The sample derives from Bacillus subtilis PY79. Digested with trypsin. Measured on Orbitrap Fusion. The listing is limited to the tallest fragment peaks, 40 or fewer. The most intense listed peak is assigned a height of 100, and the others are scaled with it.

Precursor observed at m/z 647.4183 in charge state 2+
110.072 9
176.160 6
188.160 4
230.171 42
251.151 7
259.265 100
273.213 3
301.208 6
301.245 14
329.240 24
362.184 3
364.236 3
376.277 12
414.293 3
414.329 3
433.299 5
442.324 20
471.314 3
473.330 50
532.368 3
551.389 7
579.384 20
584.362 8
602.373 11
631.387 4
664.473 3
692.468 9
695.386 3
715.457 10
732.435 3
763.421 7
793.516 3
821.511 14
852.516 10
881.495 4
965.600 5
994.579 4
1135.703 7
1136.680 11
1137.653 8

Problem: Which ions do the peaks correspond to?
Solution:
y1 +K[+229.1629]	376.28
y2 +P	473.33
y3 +E	602.37
y4 +L	715.46
y5 +H	852.52
y6 +L	965.60
b1 +[+229.1629]-V	329.24
b2 +L	442.32
b3 +H	579.38
b4 +L	692.47
b5 +E	821.51
y3-H2O	584.36
a1	301.25
a2	414.33
a3	551.39
a4	664.47
a5	793.52
internal LH	251.15
internal LHL	364.24
imm. H	110.07
tag ion	230.17

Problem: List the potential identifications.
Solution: [+229.1629]-VLHLEPK[+229.1629], 0.99
Likely interfering peptide: [+229.1629]-ALGYEVGK[+229.1629] (2+), giving b2 414.29, y2 433.30, b3 471.31, y3 532.37, b5 763.42, y6 881.50, y7 994.58